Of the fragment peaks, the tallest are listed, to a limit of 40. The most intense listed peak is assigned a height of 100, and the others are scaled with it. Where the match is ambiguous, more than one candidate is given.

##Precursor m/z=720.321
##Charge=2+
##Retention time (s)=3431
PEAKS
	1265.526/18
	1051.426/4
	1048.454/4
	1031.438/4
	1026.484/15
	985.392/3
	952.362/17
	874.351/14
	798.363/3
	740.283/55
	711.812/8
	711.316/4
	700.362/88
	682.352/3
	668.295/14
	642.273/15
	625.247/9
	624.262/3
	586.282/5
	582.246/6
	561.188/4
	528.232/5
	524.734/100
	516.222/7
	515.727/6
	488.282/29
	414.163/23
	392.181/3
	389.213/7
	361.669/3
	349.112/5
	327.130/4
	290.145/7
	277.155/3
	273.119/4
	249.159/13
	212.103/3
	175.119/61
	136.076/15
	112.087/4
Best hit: YLDPNDPDVVDR and a sodium ion in place of a proton (+21.982 Da), position not fixed by the fragments
Chance of being right: 0.90
Lower-ranked matches: none in contention
Taxon: Bos taurus
Assignments:
immonium R-NH3: 112.09
immonium Y: 136.08
y1+: 175.12
internal PN: 212.10
a2+: 249.16
y2-NH3+: 273.12
b2+: 277.16
y2+: 290.15
internal PND: 327.13
internal D(+21.98)PN: 349.11
y3+: 389.21
b3+: 414.16
y4+: 488.28
y10++: 582.25
y5-NH3+: 586.28
y6-H2O+: 682.35
y6+: 700.36
parent-H2O++: 711.32
parent-NH3++: 711.81
b6+: 740.28
y7-NH3+: 798.36
b8+: 952.36
y9+: 1026.48
b9+: 1051.43
b11+: 1265.53

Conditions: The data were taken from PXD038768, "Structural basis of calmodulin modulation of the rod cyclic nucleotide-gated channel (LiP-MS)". Sample from Bos taurus. Sample details: material: rod outer segment membranes. The protease used was trypsin. Instrument and fragmentation method: Orbitrap Exploris 480, HCD.